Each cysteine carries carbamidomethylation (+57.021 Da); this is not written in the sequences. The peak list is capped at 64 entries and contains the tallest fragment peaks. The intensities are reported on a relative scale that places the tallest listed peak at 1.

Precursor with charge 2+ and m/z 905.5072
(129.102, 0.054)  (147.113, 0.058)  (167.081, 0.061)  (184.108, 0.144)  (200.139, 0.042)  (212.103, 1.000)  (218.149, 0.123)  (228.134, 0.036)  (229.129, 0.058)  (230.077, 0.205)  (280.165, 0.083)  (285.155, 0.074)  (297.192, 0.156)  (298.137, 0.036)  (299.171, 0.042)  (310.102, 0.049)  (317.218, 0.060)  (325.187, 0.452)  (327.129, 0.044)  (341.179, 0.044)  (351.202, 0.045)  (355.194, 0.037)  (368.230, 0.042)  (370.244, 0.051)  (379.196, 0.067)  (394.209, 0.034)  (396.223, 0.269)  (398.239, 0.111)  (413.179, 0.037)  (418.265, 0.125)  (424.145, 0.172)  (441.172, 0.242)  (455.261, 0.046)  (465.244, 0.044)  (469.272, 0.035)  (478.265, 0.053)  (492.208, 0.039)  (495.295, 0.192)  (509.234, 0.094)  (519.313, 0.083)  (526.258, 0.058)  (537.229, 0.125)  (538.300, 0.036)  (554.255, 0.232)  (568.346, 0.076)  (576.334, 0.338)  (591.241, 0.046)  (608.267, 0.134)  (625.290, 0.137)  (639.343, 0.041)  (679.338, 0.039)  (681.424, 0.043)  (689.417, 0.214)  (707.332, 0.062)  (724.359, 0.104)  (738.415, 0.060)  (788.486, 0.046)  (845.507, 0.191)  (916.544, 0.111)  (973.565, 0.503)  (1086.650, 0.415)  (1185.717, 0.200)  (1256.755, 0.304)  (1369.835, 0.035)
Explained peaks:
- 129.102: y1-H2O
- 147.113: y1
- 184.108: internal-NP-CO
- 200.139: y2-H2O
- 212.103: internal-NP
- 218.149: y2
- 228.134: internal-NI
- 230.077: b2
- 285.155: internal-GAGV
- 299.171: internal-NIA
- 310.102: b3-NH3
- 317.218: y3
- 325.187: internal-PNI
- 327.129: b3
- 396.223: internal-PNIA
- 398.239: internal-NIAV
- 413.179: a4
- 418.265: y4
- 424.145: b4-NH3
- 441.172: b4
- 495.295: internal-PNIAV
- 519.313: y5
- 526.258: a5
- 537.229: b5-NH3
- 554.255: b5
- 576.334: y6
- 608.267: b6-NH3
- 625.290: b6
- 689.417: y7
- 707.332: b7-NH3
- 724.359: b7
- 788.486: y8
- 845.507: y9
- 916.544: y10
- 973.565: y11
- 1086.650: y12
- 1185.717: y13
- 1256.755: y14
- 1369.835: y15
Sequence: DNPNIAVIGAGVIGTTVAK 0.99
Formula: C79H136N22O26
Explained intensity: 83%
Bonds covered: 17 of 18
Measured neutral mass: 1809.000 Da
Stretches of unproven order: D1-N2

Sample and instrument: Species in the dataset: Spodoptera frugiperda and Trichoplusia ni. Recorded for this sample: strain: Sf21; material: cells; extract: tryptic peptides, high pH reversed-phase prefractionated; method: MaxQuant Andromeda peak list, HCD FTMS. Proteolytic enzyme: trypsin. Fragments with a clear isotope pattern were recalculated as singly charged ions.